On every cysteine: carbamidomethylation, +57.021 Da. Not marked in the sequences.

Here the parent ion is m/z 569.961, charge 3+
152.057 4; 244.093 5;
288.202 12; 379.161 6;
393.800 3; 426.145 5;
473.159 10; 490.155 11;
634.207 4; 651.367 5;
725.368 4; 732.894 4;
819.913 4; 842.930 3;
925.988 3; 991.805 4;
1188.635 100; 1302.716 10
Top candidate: AGDYIPFERLEELR (prob. 0.90)
Mods: none; Chemical formula: C77H118N20O24; Theoretical neutral mass: 1706.8628 Da; Explained intensity: 64%; Bond coverage: 4 of 13; From protein: Pescadillo homolog (lpd-7, Q95Y89); Position in protein: 414-427; Species: Caenorhabditis elegans; Order not fixed by the main ion series: A1-D3, P6-E12, L13-R14
Annotation: 244.09 [b3] | 288.20 [y2] | 651.37 [y10²⁺] | 732.89 [y11²⁺] | 1188.64 [y9]

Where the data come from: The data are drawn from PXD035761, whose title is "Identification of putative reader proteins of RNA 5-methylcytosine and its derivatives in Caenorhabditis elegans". Taxon: Caenorhabditis elegans. The sample: material: whole worm lysate, RNA bait pulldown; time: gravid adult; medium: NGM plates with E. coli HB101. Cleavage enzyme: trypsin. The instrument was Q Exactive. Note that fragments of known charge are reported as if singly charged.